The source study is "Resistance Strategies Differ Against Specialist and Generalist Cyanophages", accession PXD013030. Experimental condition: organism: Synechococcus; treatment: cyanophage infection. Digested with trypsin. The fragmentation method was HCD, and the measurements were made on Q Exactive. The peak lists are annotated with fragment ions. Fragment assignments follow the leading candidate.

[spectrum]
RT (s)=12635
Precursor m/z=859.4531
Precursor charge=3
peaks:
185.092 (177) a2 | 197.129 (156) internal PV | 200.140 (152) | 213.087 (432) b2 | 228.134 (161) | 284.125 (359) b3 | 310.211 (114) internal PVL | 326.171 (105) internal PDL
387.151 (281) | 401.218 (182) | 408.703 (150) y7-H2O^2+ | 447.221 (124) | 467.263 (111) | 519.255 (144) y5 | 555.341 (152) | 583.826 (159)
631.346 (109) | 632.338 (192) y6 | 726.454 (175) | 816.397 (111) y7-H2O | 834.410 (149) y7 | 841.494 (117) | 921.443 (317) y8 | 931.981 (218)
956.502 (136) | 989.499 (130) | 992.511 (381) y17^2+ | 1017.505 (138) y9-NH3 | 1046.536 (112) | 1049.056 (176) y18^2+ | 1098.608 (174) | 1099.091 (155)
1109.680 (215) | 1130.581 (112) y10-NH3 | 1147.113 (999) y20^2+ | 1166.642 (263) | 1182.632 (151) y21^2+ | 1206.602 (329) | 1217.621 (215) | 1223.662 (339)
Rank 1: DPAPVLPLREEPDLLSW[+15.9949]LEASGR [0.40]
Precursor neutral mass: 2575.337 Da